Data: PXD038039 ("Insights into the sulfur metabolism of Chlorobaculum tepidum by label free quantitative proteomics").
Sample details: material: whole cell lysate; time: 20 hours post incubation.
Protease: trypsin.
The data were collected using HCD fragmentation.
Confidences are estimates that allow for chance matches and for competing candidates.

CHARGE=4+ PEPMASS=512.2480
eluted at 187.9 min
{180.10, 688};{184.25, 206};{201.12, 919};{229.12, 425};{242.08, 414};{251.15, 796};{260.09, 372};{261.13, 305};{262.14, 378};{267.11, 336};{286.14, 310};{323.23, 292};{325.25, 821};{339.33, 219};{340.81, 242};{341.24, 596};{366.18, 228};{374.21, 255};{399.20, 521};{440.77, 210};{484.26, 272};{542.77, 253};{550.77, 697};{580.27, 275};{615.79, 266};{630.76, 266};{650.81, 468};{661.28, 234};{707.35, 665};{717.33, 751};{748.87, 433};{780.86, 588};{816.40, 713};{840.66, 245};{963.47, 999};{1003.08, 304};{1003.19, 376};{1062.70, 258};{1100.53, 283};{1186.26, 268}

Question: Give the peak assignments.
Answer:
580.27 y4
717.33 y5
816.40 y6
963.47 y7
1100.53 y8
550.77 y8²⁺
650.81 y10²⁺
707.35 y11²⁺
780.86 y12²⁺
260.09 b3
615.79 b11²⁺
748.87 y12-CH4SO²⁺
242.08 b3-H2O
366.18 int(VHE)
374.21 int(ILM(ox))

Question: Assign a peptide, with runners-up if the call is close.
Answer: GSDILM(ox)LAEHFVHEFER
ID confidence: firm

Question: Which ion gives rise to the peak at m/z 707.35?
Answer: The peak at m/z 707.35 comes from y11²⁺, that is, the last 11 residues (LAEHFVHEFER), charge 2+.

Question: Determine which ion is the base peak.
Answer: It is y7 at m/z 963.47: the last 7 residues (FVHEFER), charge 1+.

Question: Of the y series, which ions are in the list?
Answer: y4, y5, y6, y7, y8, y10, y11 and y12.

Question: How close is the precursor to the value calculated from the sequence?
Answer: The expected m/z is 512.2492, making the error -2.3 ppm.